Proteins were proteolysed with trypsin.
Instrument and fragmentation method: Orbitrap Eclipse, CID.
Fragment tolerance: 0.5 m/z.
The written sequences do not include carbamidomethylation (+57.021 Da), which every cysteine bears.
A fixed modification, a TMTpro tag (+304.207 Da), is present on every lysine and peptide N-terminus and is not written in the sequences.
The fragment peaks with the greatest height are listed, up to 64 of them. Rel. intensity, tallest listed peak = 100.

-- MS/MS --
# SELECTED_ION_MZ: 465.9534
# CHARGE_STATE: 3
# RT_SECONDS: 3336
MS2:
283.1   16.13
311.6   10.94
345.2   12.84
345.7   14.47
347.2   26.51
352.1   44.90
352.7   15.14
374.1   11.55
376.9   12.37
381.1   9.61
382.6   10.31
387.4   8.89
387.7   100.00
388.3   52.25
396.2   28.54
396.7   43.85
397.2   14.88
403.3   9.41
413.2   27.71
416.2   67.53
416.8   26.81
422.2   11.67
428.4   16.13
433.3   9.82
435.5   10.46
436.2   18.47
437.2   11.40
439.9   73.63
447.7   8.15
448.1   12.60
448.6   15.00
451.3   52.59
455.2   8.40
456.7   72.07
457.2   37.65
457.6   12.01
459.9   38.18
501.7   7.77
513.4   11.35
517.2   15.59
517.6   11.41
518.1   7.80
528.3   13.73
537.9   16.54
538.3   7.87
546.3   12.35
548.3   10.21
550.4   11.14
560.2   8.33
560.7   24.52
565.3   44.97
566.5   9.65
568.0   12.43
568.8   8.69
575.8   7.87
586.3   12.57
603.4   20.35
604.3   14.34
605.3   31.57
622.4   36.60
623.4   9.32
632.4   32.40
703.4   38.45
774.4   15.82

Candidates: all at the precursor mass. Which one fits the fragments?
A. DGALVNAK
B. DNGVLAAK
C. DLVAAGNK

Option C.

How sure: high, 99%
Fragment matches: y4++ at 347.2, b4++ at 352.1, b5++ at 387.7, b6++ at 416.2, y1-H2O at 433.3, y1 at 451.3, precursor-H2O+++ at 459.9, y2-NH3 at 548.3, y2 at 565.3, y3 at 622.4, y3 M+1 at 623.4, b3 at 632.4, b4 at 703.4, b5 at 774.4